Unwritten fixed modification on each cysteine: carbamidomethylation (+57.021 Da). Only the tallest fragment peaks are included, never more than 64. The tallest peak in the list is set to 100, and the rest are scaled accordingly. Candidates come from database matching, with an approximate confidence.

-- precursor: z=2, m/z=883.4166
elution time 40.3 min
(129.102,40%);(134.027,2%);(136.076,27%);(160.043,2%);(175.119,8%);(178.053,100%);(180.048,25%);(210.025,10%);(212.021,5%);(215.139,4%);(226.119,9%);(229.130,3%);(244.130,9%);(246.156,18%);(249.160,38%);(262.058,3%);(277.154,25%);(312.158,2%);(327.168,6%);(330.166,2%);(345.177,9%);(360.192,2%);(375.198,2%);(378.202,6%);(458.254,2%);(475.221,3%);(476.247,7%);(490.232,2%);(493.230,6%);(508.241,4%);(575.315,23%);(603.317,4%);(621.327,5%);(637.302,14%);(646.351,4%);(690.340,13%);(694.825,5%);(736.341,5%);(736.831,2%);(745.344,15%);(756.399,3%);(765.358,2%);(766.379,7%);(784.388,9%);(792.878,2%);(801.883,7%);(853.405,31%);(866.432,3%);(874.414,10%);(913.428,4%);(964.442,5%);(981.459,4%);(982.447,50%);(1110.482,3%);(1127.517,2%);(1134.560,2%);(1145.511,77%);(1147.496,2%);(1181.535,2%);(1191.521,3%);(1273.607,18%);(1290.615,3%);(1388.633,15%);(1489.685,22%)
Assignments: 175.119 [y1], 246.156 [y2], 375.198 [y3], 476.247 [y4], 575.315 [y5], 690.340 [y6], 853.405 [y7], 982.447 [y8], 1145.511 [y9], 1273.607 [y10], 637.302 [y10^2], 1388.633 [y11], 694.825 [y11^2], 1489.685 [y12], 745.344 [y12^2], 801.883 [y13^2], 277.154 [b2], 378.202 [b3], 493.230 [b4], 621.327 [b5], 784.388 [b6], 913.428 [b7], 1191.521 [b9], 229.130 [y2-NH3], 964.442 [y8-H2O], 736.341 [y12-H2O^2], 736.831 [y12-NH3^2], 792.878 [y13-H2O^2], 360.192 [b3-H2O], 475.221 [b4-H2O], 603.317 [b5-H2O], 766.379 [b6-H2O], 249.160 [a2], 874.414 [parent-H2O^2], 215.139 [internal LT], 244.130 [internal DK], 312.158 [internal LTD-H2O], 327.168 [internal TDK-H2O], 330.166 [internal LTD], 345.177 [internal TDK], 508.241 [internal TDKY], 136.076 [immonium Y]
Best candidate: YLTDKYEYDVTEAR (prob. 0.99)
PTMs: none | Formula: C79H116N18O28 | Calculated mass: 1764.8206 Da | Matched intensity: 70% | Backbone bonds with an ion: 13 of 13 | Precursor neutral mass: 1764.819 Da

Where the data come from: Digestion: trypsin. Precursors were fragmented using HCD; instrument: Q Exactive.